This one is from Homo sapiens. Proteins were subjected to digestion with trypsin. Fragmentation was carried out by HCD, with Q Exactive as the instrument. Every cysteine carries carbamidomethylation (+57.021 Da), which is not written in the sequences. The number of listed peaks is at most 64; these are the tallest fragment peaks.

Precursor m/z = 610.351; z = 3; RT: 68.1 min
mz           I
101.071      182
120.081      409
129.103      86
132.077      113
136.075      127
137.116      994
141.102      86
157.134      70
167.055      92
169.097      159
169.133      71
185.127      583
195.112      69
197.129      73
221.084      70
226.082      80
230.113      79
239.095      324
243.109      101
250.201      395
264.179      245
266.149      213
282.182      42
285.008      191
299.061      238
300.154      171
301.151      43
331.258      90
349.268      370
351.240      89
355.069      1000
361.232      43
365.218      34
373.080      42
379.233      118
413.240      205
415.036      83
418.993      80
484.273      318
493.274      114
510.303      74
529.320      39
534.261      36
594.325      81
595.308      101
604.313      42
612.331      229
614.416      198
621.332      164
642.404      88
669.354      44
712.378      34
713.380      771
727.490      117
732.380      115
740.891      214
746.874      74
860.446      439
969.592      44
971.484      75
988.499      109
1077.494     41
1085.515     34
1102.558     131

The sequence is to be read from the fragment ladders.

The precursor ion at m/z 610.351 carries charge 3+, so its neutral mass is 1828.031 Da.

y series, C-terminal end first, starting from the mass of water plus a proton (19.018):
y1 185.127: +166.109 = R(+10.01)
y2 300.154: +115.027 = D
y3 413.240: +113.086 = L/I
y4 484.273: +71.033 = A
y5 612.331: +128.058 = Q
y6 713.380: +101.049 = T
y7 860.446: +147.066 = F
y8 988.499: +128.053 = Q
y9 1102.558: +114.059 = N
From: last y ion; to: whole peptide (MH+); difference: 726.48 = a gap, not read here

b ladder (N-terminus first), start = proton (1.007):
b ion 250.201: +249.194 = a gap, not read here
b ion 349.268: +99.067 = V
b ion 614.416: +265.148 = possibly H + K (order not shown)
b ion 727.490: +113.074 = L/I
b ion 969.592: +242.102 = possibly N + Q (order not shown)

Partial sequence: [249.194 Da]V[265.148 Da]LNQFTQALDR(+10). Any L could be I.

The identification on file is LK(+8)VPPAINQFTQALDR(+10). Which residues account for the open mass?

249.194 Da is LK(+8), whose residues add up to 249.193.
265.148 Da is PPA, whose residues add up to 265.143.
Total: 1828.033 Da calculated, 1828.031 Da from the precursor.

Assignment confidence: very high
Interpreted peaks:
185.127,y1 +R(+10)
300.154,y2 +D
413.240,y3 +L
484.273,y4 +A
612.331,y5 +Q
713.380,y6 +T
860.446,y7 +F
988.499,y8 +Q
1102.558,y9 +N
740.891,y13++
250.201,b2 +LK(+8)
349.268,b3 +V
614.416,b6 +PPA
727.490,b7 +I
969.592,b9 +NQ
594.325,y5-H2O
595.308,y5-NH3
971.484,y8-NH3
1085.515,y9-NH3
732.380,y13-NH3++
331.258,b3-H2O
141.102,int PA-CO
169.097,int PA
169.133,int VP-CO
195.112,int PP
197.129,int VP
230.113,int TQ
243.109,int NQ
266.149,int PPA
282.182,int PAI
301.151,int TQA
365.218,int VPPA
379.233,int PPAI
493.274,int PPAIN
621.332,int PPAINQ
101.071,immonium Q
120.081,immonium F